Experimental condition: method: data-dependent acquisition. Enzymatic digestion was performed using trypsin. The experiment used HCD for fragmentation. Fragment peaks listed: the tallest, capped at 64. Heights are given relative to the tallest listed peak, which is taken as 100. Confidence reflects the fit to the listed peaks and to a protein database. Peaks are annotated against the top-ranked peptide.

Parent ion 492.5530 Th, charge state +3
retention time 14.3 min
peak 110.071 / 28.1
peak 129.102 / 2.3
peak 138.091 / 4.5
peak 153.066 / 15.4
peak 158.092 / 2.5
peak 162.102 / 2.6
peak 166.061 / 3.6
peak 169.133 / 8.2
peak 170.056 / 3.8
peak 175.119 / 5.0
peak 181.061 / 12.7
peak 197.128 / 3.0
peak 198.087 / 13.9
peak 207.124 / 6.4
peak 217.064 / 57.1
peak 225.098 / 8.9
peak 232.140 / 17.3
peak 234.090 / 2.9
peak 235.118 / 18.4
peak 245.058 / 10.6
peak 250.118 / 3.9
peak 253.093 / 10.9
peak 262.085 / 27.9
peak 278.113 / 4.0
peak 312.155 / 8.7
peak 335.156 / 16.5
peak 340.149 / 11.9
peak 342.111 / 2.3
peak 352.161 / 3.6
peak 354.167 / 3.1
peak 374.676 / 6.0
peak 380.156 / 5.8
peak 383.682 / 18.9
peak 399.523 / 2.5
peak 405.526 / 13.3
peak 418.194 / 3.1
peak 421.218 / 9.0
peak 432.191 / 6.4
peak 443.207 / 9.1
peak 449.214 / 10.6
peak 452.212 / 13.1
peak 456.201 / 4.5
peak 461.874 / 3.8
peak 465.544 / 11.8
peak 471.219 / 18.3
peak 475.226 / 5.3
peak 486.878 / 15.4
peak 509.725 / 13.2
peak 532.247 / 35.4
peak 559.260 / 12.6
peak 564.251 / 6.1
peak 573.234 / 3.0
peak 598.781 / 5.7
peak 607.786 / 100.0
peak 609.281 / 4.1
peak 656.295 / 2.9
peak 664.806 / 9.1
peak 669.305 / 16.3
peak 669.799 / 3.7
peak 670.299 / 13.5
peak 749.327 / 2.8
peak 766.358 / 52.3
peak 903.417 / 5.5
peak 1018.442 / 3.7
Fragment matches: Imm-H 110.071 | y1-NH3 158.092 | internal PV-CO 169.133 | y1 175.119 | internal PV 197.128 | b2-CH4SO 198.087 | internal HP-CO 207.124 | internal DH-CO 225.098 | y2 232.140 | a2 234.090 | internal HP 235.118 | b2-NH3 245.058 | internal DH 253.093 | b2 262.085 | internal PVD 312.155 | y7++ 335.156 | b3-NH3 342.111 | internal VDH 352.161 | y8-H2O++ 374.676 | y8++ 383.682 | y12+++ 405.526 | y9-H2O++ 443.207 | internal PVDH 449.214 | y9++ 452.212 | precursor-CH4SO+++ 471.219 | y5 475.226 | precursor-NH3+++ 486.878 | y10++ 509.725 | y6 532.247 | y11++ 559.260 | b5 573.234 | y12-H2O++ 598.781 | y12++ 607.786 | y13-NH3++ 656.295 | y13++ 664.806 | y7 669.305 | y8-NH3 749.327 | y8 766.358 | y9 903.417 | y10 1018.442
Best match: M[Oxidation]NPVDHPHGGGEGR - high
Formula: C59H90N22O21S | Theoretical neutral mass: 1474.6372 Da | Error: +0.0 ppm | Backbone bonds with an ion: 11 of 13 | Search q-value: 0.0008 | Termini: one end was not made by the enzyme